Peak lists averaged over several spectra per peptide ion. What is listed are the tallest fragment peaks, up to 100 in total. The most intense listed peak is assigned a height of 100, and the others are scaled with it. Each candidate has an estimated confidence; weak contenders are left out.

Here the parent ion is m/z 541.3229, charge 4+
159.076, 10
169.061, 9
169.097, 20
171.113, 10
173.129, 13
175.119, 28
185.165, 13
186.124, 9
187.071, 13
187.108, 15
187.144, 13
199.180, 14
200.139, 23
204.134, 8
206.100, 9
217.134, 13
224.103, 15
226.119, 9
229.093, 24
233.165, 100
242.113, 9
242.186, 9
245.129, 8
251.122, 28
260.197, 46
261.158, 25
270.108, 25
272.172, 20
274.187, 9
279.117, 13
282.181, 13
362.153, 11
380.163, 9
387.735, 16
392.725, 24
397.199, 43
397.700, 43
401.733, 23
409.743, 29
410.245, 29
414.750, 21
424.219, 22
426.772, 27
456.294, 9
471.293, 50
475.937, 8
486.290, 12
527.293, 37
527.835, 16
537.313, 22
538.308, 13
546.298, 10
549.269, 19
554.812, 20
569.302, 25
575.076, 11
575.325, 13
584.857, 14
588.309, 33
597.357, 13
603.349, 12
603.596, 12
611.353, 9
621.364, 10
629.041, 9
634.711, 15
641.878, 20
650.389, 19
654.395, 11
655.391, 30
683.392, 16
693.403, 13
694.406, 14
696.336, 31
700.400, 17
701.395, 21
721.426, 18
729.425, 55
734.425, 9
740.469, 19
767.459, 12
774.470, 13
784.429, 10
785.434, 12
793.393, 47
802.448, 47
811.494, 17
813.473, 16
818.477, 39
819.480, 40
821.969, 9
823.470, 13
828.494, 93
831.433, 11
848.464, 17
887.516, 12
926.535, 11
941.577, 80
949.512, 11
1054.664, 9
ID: FIKKYSINNIIVSRPEIK
Assignment confidence: 0.99
Mods: none
Molecular formula: C101H168N26O26
Matched intensity: 32%
Protein: Putative glycosyltransferase WbbK (wbbK, P37751)
Location: 161-178
Species: Escherichia coli
Peak labels: b3-H2O^2+ = 186.124, a2 = 233.165, y2-H2O = 242.186, y2 = 260.197, b2 = 261.158, y7^2+ = 414.750, internal IVSR = 456.294, y8^2+ = 471.293, y4 = 486.290, y9^2+ = 527.835, b9-NH3^2+ = 546.298, b9^2+ = 554.812, y10^2+ = 584.857, b10^2+ = 611.353, y16^3+ = 634.711, y11^2+ = 641.878, p^3+ = 721.426, y6 = 729.425, y14^2+ = 823.470, y7 = 828.494, b15^2+ = 887.516, y8 = 941.577, y9 = 1054.664

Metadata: Taxon: Escherichia coli. Peptide fragmentation: HCD.